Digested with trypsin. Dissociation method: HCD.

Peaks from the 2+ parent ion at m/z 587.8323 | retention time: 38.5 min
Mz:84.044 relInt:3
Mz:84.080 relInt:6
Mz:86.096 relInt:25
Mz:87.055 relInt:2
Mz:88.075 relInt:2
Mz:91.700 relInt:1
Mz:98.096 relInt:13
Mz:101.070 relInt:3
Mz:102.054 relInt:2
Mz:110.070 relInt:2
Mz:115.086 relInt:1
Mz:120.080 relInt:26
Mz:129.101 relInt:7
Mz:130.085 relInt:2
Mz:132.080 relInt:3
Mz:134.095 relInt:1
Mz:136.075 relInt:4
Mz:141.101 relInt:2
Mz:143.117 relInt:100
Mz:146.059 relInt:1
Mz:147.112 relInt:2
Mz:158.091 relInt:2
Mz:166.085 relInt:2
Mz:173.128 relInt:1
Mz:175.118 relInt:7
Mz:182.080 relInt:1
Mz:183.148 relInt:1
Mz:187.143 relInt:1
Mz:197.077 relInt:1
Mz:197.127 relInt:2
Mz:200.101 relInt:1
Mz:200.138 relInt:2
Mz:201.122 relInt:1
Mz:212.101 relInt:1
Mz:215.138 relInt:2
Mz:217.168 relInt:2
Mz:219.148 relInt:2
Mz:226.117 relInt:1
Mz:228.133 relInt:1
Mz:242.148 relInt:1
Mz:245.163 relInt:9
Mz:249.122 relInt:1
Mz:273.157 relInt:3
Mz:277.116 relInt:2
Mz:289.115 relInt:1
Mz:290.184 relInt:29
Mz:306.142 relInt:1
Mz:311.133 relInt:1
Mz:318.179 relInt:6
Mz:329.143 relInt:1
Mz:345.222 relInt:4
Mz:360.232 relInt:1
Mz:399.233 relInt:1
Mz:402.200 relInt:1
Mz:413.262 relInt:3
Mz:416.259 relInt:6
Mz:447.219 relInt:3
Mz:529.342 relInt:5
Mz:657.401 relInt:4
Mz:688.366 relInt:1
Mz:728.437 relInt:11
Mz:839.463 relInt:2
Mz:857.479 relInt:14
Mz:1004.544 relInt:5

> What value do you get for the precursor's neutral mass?
Neutral mass = 2 × (m/z − 1.00728) = 1173.650 Da.

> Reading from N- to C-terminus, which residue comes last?
R, arginine.

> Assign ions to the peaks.
175.118 y1+ +R, 345.222 y3+ +GL, 416.259 y4+ +A, 529.342 y5+ +I, 657.401 y6+ +Q, 728.437 y7+ +A, 857.479 y8+ +E, 1004.544 y9+ +F, 318.179 b2+ +(cam)-IF, 447.219 b3+ +E, 158.091 y1-NH3+, 399.233 y4-NH3+, 839.463 y8-H2O+, 143.117 a1+, 290.184 a2+, 200.101 AQ internal, 242.148 QI internal, 249.122 FE-CO internal, 277.116 FE internal, 311.133 EAQ-H2O internal, 329.143 EAQ internal, 84.044 imm. E-H2O, 86.096 imm. L/I, 101.070 imm. Q, 102.054 imm. E, 120.080 imm. F

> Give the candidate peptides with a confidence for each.
(cam)-IFEAQIAGLR
Certainty: 0.85
Other contenders: anything else - 0.15

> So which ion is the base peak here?
m/z 143.117 is identified as a1+, representing the first residue (I), charge 1+, minus CO.